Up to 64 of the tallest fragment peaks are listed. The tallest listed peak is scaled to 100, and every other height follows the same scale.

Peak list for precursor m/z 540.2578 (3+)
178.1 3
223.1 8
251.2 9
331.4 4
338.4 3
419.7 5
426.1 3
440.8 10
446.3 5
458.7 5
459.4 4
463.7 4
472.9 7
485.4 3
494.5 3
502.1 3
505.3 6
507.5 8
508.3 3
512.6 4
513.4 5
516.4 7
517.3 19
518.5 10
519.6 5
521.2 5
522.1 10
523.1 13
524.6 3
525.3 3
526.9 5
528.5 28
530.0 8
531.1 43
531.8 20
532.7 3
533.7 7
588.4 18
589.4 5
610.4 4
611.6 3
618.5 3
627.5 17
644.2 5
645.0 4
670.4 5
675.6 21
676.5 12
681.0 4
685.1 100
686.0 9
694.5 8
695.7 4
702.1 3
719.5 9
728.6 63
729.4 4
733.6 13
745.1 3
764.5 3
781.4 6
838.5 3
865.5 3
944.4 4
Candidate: YSDTKGEYSAADIAK
Reliability: 99%
Modifications: none
Calculated mass: 1617.7522 Da
Precursor error: -0.4 ppm
Precursor neutral mass: 1617.752 Da
Residues the ladder does not order: T4-E7, I13-K15
Marked peaks:
mz,ion
685.1,y13(2+)
728.6,y14(2+)
675.6,y7
517.3,y5
588.4,y6
627.5,y12(2+)
251.2,b2
719.5,y14-H2O(2+)
507.5,b9-H2O(2+)
223.1,a2
472.9,b8(2+)
516.4,b9(2+)
781.4,b7
446.3,y4
589.4,y6 iso1
331.4,y3
944.4,b8
838.5,y8

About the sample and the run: In terms of species, the sample is from Magallana gigas. Sample details: material: gill mitochondria; extract: phosphoprotein-enriched mitochondrial proteins. The protein sample was treated with trypsin for digestion. Expect fragment mass errors of up to 0.5 m/z.